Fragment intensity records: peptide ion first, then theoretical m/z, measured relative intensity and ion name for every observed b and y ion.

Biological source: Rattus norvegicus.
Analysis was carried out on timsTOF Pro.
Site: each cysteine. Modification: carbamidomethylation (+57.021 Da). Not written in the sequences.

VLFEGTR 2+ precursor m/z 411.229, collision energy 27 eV
609.299 <9999> y5+
722.383 <3679> y6+
462.231 <3139> y4+
333.188 <1570> y3+
213.160 <1189> b2+
489.271 <871> b4+

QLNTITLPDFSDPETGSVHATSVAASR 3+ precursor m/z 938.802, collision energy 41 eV
1123.040 <9999> y22++
1072.516 <6606> y21++
735.371 <5239> y15++
836.400 <4941> y17++
686.844 <4760> y14++
792.884 <4582> y16++
356.193 <4465> b3+
1230.106 <4284> y24++
1287.128 <3869> y25++
1015.974 <3274> y20++
590.326 <3095> y6+
691.373 <2500> y7+
762.410 <2202> y8+
784.456 <1846> b7+
1179.582 <1310> y23++
1230.636 <1310> b11+
671.372 <536> b6+

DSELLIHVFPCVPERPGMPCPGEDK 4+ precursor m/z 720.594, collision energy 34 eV
332.109 <9999> b3+
1105.003 <7616> y19++
262.140 <7538> y2+
448.204 <6308> y4+
404.714 <6078> b7++
671.361 <5463> b6+
1036.474 <5385> y18++
913.405 <5229> y16++
864.879 <4846> y15++
545.257 <4538> y5+
656.324 <4538> b11++
802.340 <4460> y7+
1410.709 <4152> b12+
558.277 <3999> b5+
445.193 <3923> b4+
735.329 <3923> y13++
907.488 <3845> b8+
705.287 <2693> y6+
1054.557 <2614> b9+
784.863 <2076> y14++
986.939 <846> y17++

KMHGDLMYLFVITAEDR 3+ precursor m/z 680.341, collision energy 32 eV
618.799 <9999> b10++
545.265 <8583> b9++
704.357 <7983> y6+
591.273 <7387> y5+
488.723 <7162> b8++
490.226 <6493> y4+
1236.590 <5522> b10+
419.188 <5297> y3+
813.375 <5073> b7+
668.333 <4851> b11++
1063.578 <3581> y9+
976.438 <3508> b8+
803.426 <2612> y7+
1089.522 <2462> b9+
950.494 <746> y8+

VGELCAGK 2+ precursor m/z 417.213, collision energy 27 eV
734.350 <9999> y7+
548.286 <9379> y5+
677.329 <5248> y6+
435.202 <3510> y4+
399.224 <3098> b4+
275.171 <2949> y3+
559.254 <1918> b5+
286.140 <1858> b3+